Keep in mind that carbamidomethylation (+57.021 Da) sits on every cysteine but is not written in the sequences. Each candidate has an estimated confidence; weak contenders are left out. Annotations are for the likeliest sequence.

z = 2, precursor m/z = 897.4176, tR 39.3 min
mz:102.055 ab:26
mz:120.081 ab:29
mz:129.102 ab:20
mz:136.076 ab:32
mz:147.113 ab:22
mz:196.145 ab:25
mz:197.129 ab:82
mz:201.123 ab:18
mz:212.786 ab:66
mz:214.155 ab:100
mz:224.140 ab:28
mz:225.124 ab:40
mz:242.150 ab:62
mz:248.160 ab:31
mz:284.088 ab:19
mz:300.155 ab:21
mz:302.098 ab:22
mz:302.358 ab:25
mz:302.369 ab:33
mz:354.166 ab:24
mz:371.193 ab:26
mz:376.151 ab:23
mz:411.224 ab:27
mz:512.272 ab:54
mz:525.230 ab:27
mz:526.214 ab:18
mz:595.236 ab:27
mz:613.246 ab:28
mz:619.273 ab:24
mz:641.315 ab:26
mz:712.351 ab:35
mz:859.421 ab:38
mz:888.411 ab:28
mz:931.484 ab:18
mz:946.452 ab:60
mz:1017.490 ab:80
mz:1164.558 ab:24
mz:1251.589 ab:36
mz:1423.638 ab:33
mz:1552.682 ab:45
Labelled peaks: E immonium at 102.055; F immonium at 120.081; y1-H2O at 129.102; Y immonium at 136.076; y1 at 147.113; a2 at 214.155; b2-H2O at 224.140; b2-NH3 at 225.124; b2 at 242.150; y2 at 248.160; internal-EGD-H2O at 284.088; internal-LEG at 300.155; internal-EGD at 302.098; b3-NH3 at 354.166; b3 at 371.193; y3 at 411.224; y4 at 512.272; b5-H2O at 525.230; b5-NH3 at 526.214; b6-NH3 at 613.246; y5 at 641.315; y6 at 712.351; y7 at 859.421; p-H2O 2+ at 888.411; y8 at 946.452; y9 at 1017.490; y10 at 1164.558; y11 at 1251.589; y13 at 1423.638; y14 at 1552.682
Call: QLEGDSFASFAETYTK 99%
PTMs: none; Chemical formula: C80H116N18O29; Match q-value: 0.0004

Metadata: Organism: Legionella pneumophila. Proteolysis was carried out with trypsin. The spectra come from Q Exactive, and fragmentation was by HCD.